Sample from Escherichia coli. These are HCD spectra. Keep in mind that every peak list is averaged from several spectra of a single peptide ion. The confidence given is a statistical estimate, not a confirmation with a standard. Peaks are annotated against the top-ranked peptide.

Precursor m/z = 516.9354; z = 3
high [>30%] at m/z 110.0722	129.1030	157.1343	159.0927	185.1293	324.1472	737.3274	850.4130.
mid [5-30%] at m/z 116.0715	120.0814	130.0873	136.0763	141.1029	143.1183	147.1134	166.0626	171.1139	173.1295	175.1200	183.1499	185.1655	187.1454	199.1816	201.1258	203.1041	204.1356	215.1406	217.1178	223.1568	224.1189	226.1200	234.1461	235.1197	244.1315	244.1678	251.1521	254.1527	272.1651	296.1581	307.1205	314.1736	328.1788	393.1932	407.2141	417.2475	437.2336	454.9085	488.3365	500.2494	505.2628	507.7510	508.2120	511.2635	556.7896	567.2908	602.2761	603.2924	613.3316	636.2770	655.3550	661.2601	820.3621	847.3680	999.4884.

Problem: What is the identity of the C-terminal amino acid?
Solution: K = lysine.

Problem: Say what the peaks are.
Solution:
110.0722,immonium H
129.1030,y1-H2O
130.0873,y1-NH3
147.1134,y1
159.0927,immonium W
204.1356,y2
324.1472,b2
328.1788,y6²⁺
407.2141,y8²⁺
417.2475,y4
437.2336,b3
454.9085,y13³⁺
500.2494,y10²⁺
511.2635,p-NH3³⁺
556.7896,y11²⁺
613.3316,y12²⁺
655.3550,y6
999.4884,y10

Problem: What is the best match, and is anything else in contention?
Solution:
* WHLLGEGTHTVNGK, probability 0.99